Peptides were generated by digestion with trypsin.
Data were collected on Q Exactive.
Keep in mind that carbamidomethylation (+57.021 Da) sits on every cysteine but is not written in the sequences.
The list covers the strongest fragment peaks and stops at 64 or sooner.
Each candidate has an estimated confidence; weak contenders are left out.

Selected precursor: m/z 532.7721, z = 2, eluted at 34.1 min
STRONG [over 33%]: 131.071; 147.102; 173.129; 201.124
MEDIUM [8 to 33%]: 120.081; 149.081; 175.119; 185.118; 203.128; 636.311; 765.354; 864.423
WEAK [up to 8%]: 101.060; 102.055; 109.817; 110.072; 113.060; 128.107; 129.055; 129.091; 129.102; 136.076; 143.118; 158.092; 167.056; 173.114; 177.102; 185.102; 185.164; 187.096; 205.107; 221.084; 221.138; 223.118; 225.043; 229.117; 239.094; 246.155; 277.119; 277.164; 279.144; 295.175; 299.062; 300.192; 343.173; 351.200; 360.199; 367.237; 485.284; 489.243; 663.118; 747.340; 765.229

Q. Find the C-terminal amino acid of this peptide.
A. Arginine, symbol R.

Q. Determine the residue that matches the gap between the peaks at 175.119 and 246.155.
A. The peaks are 71.036 apart, matching alanine (A) with residue mass 71.037.

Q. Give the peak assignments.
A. 175.119 y_1 +R, 246.155 y_2 +A, 360.199 y_3 +N, 489.243 y_4 +E, 636.311 y_5 +F, 765.354 y_6 +E, 864.423 y_7 +V, 201.124 b_2 +SL, 300.192 b_3 +V, 158.092 y_1-NH3, 343.173 y_3-NH3, 747.340 y_6-H2O, 173.129 a_2, 229.117 internal-VE, 277.119 internal-EF, 102.055 imm E, 120.081 imm F

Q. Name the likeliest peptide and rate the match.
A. SLVEFENAR, probability 0.99

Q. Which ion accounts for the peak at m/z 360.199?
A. At m/z 360.199: y_3, corresponding to the last 3 residues (NAR), charge 1+.